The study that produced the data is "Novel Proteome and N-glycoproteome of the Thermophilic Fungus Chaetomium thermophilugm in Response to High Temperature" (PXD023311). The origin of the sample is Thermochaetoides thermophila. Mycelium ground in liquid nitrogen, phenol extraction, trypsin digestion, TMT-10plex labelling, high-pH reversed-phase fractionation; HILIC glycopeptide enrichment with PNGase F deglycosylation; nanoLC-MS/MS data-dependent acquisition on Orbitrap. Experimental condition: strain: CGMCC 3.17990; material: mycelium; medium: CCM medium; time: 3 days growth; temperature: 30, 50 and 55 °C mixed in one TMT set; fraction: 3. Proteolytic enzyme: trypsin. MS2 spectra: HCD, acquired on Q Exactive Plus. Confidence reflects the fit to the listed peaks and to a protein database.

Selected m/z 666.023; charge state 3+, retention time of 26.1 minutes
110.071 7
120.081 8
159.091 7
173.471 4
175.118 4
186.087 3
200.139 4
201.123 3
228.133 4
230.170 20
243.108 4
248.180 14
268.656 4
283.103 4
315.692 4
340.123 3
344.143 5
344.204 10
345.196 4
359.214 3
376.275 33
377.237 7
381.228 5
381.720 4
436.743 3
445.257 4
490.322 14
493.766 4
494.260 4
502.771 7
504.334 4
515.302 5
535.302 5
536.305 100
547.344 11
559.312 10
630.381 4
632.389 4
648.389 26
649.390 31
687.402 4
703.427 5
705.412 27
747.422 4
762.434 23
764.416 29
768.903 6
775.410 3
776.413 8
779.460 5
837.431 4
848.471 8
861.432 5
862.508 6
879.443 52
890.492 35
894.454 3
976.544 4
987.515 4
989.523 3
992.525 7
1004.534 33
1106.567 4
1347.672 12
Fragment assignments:
mz,ion
376.28,y1 +K[TMT6plex]
536.31,y2 +C[Carbamidomethyl]
268.66,y2²⁺
649.39,y3 +I
764.42,y4 +D
879.44,y5 +D
992.53,y6 +L
1106.57,y7 +N
377.24,b1 +[TMT6plex]-F
490.32,b2 +L
547.34,b3 +G
648.39,b4 +T
705.41,b5 +G
762.43,b6 +G
890.49,b7 +Q
1004.53,b8 +N
1347.67,b11 +LDD
861.43,y5-H2O
630.38,b4-H2O
687.40,b5-H2O
987.52,b8-NH3
976.54,a8
186.09,int GQ
200.14,int NL-CO
228.13,int NL
243.11,int QN
344.14,int LDD
120.08,immonium F
230.17,intact tag
ID: [TMT6plex]-FLGTGGQNLDDIC[Carbamidomethyl]K[TMT6plex]
Estimated confidence: 99%
Protein: DNA-directed DNA polymerase (CTHT_0061470, G0SFB6) | Position in protein: 412-425